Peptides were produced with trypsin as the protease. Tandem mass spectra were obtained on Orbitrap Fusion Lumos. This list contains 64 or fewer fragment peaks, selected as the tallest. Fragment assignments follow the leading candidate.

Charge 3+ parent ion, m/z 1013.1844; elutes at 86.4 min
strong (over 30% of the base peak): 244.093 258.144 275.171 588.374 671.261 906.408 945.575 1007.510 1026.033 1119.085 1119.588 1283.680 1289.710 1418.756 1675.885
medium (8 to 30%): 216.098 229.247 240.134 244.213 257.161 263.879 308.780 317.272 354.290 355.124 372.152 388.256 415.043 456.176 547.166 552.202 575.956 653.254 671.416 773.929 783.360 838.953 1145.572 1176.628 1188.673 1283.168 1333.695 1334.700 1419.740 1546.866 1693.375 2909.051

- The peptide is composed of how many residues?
  It contains 26 residues.

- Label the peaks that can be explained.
  275.171 (y2 +QK), 388.256 (y3 +L), 588.374 (y5 +SL), 945.575 (y8 +PIF), 1188.673 (y10 +NE), 1289.710 (y11 +T), 1418.756 (y12 +E), 1546.866 (y13 +K), 773.929 (y13^2), 1675.885 (y14 +E), 1026.033 (y17^2 +FDI), 1119.085 (y19^2 +SV), 1283.168 (y22^2 +NTL), 1333.695 (y23^2 +T), 244.093 (b2 +QD), 372.152 (b3 +Q), 257.161 (y2-H2O), 258.144 (y2-NH3), 355.124 (b3-NH3), 456.176 (b4-NH3), 671.261 (b6-NH3), 783.360 (b7-H2O), 216.098 (a2), 1007.510 (precursor-NH3^3), 671.416 (int. PIFSLL), 1119.588 (y19^2 13C), 1283.680 (y22^2 13C)

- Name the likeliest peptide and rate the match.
  QDQTNTLSVFDIEKETNEPIFSLLQK, probability 99%